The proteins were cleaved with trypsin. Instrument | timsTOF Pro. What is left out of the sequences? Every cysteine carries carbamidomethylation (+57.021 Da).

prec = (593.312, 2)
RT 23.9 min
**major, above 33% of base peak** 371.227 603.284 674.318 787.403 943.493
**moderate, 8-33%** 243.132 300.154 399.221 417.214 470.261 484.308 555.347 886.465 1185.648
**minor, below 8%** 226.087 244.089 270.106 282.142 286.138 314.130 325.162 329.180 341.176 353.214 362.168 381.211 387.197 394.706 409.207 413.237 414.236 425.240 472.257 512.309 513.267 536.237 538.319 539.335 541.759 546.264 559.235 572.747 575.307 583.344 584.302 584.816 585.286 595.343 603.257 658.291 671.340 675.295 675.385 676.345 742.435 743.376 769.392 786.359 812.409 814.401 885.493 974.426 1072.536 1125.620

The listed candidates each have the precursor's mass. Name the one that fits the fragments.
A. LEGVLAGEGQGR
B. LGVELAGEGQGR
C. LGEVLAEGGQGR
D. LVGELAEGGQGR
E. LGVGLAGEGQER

Choose A, LEGVLAGEGQGR.

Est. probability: 99%
Interpreted peaks: 243.132 -> b2, 282.142 -> b3-H2O, 286.138 -> int. EGV, 300.154 -> b3, 371.227 -> a4, 381.211 -> b4-H2O, 399.221 -> b4, 417.214 -> y4, 472.257 -> y10++, 484.308 -> a5, 512.309 -> b5, 546.264 -> y5, 555.347 -> a6, 583.344 -> b6, 584.302 -> precursor-H2O++, 603.284 -> y6, 674.318 -> y7, 769.392 -> y8-H2O, 787.403 -> y8, 886.465 -> y9, 943.493 -> y10, 1072.536 -> y11